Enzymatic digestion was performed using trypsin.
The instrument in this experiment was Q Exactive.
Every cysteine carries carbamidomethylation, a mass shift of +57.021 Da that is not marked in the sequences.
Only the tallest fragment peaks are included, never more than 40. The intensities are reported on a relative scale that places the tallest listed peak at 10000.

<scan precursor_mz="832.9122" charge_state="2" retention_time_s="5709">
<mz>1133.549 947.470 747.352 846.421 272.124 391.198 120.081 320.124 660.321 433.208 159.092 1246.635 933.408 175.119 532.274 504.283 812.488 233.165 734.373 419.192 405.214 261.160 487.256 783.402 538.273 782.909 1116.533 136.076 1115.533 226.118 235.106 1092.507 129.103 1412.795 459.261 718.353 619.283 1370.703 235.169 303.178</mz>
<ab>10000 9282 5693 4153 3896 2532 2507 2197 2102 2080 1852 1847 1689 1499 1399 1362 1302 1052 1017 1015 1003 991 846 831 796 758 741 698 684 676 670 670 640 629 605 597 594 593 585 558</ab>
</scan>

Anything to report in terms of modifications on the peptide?
No, there is none to report.

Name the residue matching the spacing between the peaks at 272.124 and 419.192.
Gap of 147.068 observed, consistent with residue mass 147.068 for phenylalanine (F).

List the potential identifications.
1. VGDFLWTVSGNWQR	very high

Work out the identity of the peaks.
120.081: F immonium
129.103: a2
159.092: W immonium
175.119: y1
233.165: int FL-CO
261.160: int FL
272.124: b3
303.178: y2
320.124: int GDF
391.198: a4
419.192: b4
433.208: int GDFL
504.283: a5
532.274: b5
660.321: y5
718.353: b6
747.352: y6
846.421: y7
947.470: y8
1115.533: y9-H2O
1116.533: y9-H2O iso1
1133.549: y9
1246.635: y10

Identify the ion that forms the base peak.
m/z 1133.549 is identified as y9, representing the last 9 residues (WTVSGNWQR), charge 1+.

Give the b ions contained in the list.
b3, b4, b5 and b6.

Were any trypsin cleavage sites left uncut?
No missed sites.

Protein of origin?
TonB-dependent receptor (F7D13_11040, A0ABX6EM50, Methylocystis rosea), residues 251 to 264.